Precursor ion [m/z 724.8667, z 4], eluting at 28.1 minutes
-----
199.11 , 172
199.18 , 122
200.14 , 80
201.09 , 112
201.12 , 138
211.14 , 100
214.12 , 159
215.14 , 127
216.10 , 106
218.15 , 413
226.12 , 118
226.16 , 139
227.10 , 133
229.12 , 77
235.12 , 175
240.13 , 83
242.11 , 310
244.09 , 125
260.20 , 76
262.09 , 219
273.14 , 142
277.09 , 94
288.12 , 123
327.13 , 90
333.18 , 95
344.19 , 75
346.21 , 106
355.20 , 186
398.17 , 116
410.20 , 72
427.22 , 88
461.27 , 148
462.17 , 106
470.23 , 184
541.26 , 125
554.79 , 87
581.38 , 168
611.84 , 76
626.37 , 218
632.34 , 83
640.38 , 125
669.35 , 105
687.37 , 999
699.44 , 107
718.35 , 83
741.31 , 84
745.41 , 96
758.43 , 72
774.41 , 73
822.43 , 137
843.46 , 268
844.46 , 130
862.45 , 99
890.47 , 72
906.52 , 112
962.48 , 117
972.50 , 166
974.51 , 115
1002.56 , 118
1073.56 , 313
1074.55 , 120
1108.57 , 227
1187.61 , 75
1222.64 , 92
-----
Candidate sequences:
#1 GGM(ox)EALDDPHIKLVSMITEGVPEKDAK, probability 0.85
#2 none of these, probability 0.15
PTMs: oxidation on M3
Matched intensity: 42%
Annotated peaks:
* 218.15 = y2
* 333.18 = y3
* 461.27 = y4
* 687.37 = y6
* 344.19 = y6(2+)
* 843.46 = y8
* 972.50 = y9
* 1073.56 = y10
* 262.09 = b3
* 462.17 = b5
* 200.14 = y2-H2O
* 201.12 = y2-NH3
* 669.35 = y6-H2O
* 327.13 = b4-CH4SO
* 398.17 = b5-CH4SO
* 741.31 = b8-CH4SO
* 288.12 = internal TEG
* 355.20 = internal PEK
* 470.23 = internal PEKD

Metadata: Organism(s): Nitrospira moscoviensis. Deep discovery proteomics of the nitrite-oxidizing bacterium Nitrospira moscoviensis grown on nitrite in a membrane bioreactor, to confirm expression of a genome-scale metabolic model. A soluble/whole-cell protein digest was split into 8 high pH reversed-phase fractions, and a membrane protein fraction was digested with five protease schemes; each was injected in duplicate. Digestion protease: trypsin. Note that the instrument was Q Exactive.